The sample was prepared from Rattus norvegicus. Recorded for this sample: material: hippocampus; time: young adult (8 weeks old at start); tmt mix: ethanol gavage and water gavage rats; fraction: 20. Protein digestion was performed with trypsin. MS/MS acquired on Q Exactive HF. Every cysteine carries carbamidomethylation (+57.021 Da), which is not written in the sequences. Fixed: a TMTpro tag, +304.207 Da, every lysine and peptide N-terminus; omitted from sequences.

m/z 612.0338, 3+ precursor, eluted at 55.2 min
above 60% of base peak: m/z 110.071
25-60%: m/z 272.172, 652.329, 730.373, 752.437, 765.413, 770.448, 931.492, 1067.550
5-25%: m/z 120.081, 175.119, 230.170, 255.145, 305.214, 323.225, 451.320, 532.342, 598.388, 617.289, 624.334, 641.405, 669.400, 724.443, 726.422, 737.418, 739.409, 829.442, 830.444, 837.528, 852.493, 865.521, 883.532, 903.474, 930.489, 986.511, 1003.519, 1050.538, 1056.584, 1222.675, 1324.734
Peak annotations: 110.071 = Imm-H, 305.214 = cleaved tag, 451.320 = y1+, 532.342 = b2+, 641.405 = a3+, 669.400 = b3+, 739.409 = y4+, 752.437 = b4-H2O+, 770.448 = b4+, 852.493 = y5+, 865.521 = b5-H2O+, 883.532 = b5+
Rank 1: NLHTIVLGACK
How sure: 99%
Runners-up: none found
Elemental formula: C69[13C]14H142N18[15N]4O21S
Calculated monoisotopic mass: 1833.0792 Da
Precursor error: +0.2 ppm
Bond coverage: 7 of 10
Taxon: Rattus norvegicus
Measured neutral mass: 1833.080 Da
Another precursor seems to contribute: MSEIHTVLSEEPR/3 at m/z 611.32, with 175.119 = y1+, 272.172 = y2+, 617.289 = y5+, 652.329 = b3+, 730.373 = y6+, 765.413 = b4+, 829.442 = y7+, 930.489 = y8+, 1003.519 = b6+, 1067.550 = y9+